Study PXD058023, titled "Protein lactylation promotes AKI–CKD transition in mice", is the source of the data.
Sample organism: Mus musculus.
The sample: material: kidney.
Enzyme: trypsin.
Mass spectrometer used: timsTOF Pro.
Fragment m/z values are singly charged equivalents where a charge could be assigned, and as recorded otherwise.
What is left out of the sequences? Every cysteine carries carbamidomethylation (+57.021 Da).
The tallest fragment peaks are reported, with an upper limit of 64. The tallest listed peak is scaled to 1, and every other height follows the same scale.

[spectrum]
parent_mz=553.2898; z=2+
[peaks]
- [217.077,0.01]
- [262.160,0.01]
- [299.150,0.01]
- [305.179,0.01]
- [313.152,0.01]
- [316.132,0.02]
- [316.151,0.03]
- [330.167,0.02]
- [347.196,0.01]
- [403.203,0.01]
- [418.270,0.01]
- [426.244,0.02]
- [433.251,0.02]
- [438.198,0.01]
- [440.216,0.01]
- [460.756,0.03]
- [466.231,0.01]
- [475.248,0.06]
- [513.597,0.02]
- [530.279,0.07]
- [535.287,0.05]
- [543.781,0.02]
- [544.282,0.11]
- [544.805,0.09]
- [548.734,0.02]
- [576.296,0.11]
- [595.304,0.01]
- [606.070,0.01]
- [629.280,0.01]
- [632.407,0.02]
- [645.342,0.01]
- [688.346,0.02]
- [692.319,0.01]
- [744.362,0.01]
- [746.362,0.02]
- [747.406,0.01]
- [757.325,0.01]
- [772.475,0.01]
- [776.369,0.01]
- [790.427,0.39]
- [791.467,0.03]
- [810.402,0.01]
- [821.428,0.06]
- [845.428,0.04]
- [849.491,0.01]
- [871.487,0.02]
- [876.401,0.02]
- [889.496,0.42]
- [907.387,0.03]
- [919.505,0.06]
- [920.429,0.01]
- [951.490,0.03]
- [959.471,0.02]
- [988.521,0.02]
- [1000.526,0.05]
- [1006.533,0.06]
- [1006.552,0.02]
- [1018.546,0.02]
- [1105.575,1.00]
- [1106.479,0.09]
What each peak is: 475.248 [y4]; 576.296 [y5 +T]; 790.427 [y6 +K[hydroxyisobutyryl]]; 889.496 [y7 +V]; 1018.546 [y8 +E]; 316.151 [b3 +SEV]; 530.279 [b4 +K[hydroxyisobutyryl]]; 746.362 [b6 +TD]; 845.428 [b7 +V]; 959.471 [b8 +N]; 871.487 [y7-H2O]; 1000.526 [y8-H2O]; 544.282 [precursor-H2O(2+)]; 1105.575 [precursor]
Rank 1: SEVK[hydroxyisobutyryl]TDVNK
Estimated probability: 90%
Not ruled out: none
Theoretical neutral mass: 1104.5663 Da
Mass error: -1.1 ppm
Matched intensity: 69%
Bond coverage: 8 of 8
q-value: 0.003
Protein match: Chloride intracellular channel protein 4 (Clic4, Q9QYB1)
Peptide ends: one end was not made by the enzyme
Order not shown by the fragments: none